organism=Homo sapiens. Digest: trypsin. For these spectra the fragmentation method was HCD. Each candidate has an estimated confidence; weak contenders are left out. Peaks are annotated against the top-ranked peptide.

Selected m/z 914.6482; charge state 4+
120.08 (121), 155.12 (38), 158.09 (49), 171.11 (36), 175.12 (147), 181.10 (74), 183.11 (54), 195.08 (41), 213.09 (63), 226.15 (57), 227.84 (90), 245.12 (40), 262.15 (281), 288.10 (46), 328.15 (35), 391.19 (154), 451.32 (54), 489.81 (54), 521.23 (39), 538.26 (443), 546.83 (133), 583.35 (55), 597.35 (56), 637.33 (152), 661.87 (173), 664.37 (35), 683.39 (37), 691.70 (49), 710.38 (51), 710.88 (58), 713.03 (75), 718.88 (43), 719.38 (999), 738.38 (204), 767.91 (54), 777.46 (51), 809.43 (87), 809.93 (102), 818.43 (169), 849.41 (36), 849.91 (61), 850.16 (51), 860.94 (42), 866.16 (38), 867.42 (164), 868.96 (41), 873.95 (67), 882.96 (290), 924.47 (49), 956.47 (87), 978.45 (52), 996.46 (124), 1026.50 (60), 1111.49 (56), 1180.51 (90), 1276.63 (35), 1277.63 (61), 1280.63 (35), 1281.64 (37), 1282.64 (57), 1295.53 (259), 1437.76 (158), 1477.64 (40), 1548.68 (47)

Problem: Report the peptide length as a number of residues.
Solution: Residue count: 28.

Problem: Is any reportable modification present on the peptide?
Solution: Yes, the peptide has a TMTpro tag on the N-terminus, oxidation on M14, phosphorylation on S16 and phosphorylation on S19.

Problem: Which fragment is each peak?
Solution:
175.12 y(1)
262.15 y(2)
391.19 y(3)
538.26 y(4)
637.33 y(5)
738.38 y(6)
867.42 y(7)
996.46 y(8)
1111.49 y(9)
489.81 b(6)(2+)
546.83 b(7)(2+)
597.35 b(8)(2+)
661.87 b(9)(2+)
1437.76 b(10)
719.38 b(10)(2+)
767.91 b(11)(2+)
818.43 b(12)(2+)
882.96 b(13)(2+)
956.47 b(14)(2+)
158.09 y(1)-NH3
245.12 y(2)-NH3
521.23 y(4)-NH3
849.41 y(7)-H2O
978.45 y(8)-H2O
1180.51 y(10)-H3PO4
1295.53 y(11)-H3PO4
664.37 b(3)-NH3
777.46 b(4)-NH3
710.38 b(10)-H2O(2+)
710.88 b(10)-NH3(2+)
809.43 b(12)-H2O(2+)
873.95 b(13)-H2O(2+)
1026.50 b(16)-H3PO4(2+)
171.11 internal GL
213.09 internal DP
328.15 internal PTE
120.08 Imm-F
809.93 b(12)-H2O(2+) isotope

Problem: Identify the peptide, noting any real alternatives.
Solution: [+304.2071]-RYGLLANTEDPTEM[+15.9949]AS[+79.9663]LDS[+79.9663]DEETVFESR
Confidence: 95%

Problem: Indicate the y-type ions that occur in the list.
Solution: y1, y2, y3, y4, y5, y6, y7, y8 and y9.

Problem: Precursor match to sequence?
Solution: Calculation gives m/z 914.6484, hence an error of -0.3 ppm.

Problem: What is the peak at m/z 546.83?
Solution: m/z 546.83, ion b(7)(2+), the first 7 residues (RYGLLAN), charge 2+.

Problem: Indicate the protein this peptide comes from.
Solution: Protein FAM174C (FAM174C, Q9BVV8), residues 102 to 129.